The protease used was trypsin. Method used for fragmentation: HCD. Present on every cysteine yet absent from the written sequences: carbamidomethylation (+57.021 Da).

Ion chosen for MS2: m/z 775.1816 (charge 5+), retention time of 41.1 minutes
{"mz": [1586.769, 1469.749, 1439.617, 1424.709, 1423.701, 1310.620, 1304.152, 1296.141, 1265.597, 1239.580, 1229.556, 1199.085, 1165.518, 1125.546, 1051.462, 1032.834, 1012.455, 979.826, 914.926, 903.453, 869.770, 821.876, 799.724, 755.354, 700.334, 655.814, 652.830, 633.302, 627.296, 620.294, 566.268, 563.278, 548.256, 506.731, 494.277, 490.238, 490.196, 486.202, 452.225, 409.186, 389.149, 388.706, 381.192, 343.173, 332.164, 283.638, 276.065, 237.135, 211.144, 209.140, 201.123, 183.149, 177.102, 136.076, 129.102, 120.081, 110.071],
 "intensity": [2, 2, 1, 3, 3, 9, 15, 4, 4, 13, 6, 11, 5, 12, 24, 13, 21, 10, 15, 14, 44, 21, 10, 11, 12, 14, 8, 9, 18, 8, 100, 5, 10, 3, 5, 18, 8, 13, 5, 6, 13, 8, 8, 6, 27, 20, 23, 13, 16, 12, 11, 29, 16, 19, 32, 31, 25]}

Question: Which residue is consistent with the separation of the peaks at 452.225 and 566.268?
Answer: Taking the difference yields 114.043, in agreement with asparagine (N), residue mass 114.043.

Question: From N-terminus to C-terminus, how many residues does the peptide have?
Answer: 33 residues long.

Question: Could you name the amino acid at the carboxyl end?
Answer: Arginine (R)

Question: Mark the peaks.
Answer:
110.071,H immonium
120.081,F immonium
136.076,Y immonium
183.149,internal PL-CO
209.140,a2
211.144,internal PL
237.135,b2
276.065,internal CD
283.638,b5^2
332.164,b6^2
388.706,b7^2
389.149,internal LCD
452.225,b4
486.202,internal PLCD
490.196,internal CDLT
490.238,y5
506.731,y9^2
548.256,b5-H2O
563.278,y10^2
566.268,b5
620.294,y11^2
627.296,y6
633.302,b11^2
655.814,y12^2
700.334,internal PLCDLT
755.354,y7
799.724,y20^3
869.770,y22^3
903.453,y23^3
1012.455,y9
1032.834,y26^3
1051.462,b9
1125.546,y10
1199.085,y20^2
1239.580,y11
1265.597,b11
1304.152,y22^2
1310.620,y12
1423.701,y13
1424.709,y13 iso1
1586.769,y14

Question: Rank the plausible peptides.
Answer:
1. HVNTNPLCDLTPIFKDYEKYLANIEQQHGNSGR | secure